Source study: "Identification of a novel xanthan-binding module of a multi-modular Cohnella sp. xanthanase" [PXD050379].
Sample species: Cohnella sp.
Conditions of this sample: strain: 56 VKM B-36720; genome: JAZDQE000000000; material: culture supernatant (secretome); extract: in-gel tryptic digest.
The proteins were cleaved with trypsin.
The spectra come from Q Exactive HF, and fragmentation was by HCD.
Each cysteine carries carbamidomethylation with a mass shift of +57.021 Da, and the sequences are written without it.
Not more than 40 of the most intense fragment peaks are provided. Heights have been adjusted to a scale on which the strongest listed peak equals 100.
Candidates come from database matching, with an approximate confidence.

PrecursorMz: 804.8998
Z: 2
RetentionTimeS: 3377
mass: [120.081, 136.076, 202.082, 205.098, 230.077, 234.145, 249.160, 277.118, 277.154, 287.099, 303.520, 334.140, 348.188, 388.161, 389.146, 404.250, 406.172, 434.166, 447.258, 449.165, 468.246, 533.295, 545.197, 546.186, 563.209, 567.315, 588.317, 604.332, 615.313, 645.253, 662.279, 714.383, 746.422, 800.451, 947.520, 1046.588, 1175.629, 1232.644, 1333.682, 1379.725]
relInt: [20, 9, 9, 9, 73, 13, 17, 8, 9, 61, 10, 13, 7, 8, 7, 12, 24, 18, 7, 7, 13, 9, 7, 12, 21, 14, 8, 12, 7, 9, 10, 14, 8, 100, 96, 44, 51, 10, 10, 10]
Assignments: 234.15 y2; 404.25 y4; 533.30 y5; 604.33 y6; 800.45 y8; 947.52 y9; 1046.59 y10; 1175.63 y11; 588.32 y11++; 1379.73 y13; 230.08 b2; 287.10 b3; 434.17 b4; 563.21 b5; 662.28 b6; 545.20 b5-H2O; 546.19 b5-NH3; 645.25 b6-NH3; 202.08 a2; 406.17 a4; 205.10 internal-GF; 277.12 internal-FE; 334.14 internal-GFE; 449.17 internal-DGFE; 468.25 internal-PVAEA; 567.32 internal-PVAEAV; 120.08 Imm-F
Shortlist: {"NDGFEVFPVAEAVSK": 0.99}
PTMs: none | Error: +1.2 ppm | Explained intensity: 85% | Source protein: Ketol-acid reductoisomerase (NADP(+)) (ilvC, A0ABT6TK08) | Residues: 59-73 | Precursor neutral mass: 1607.785 Da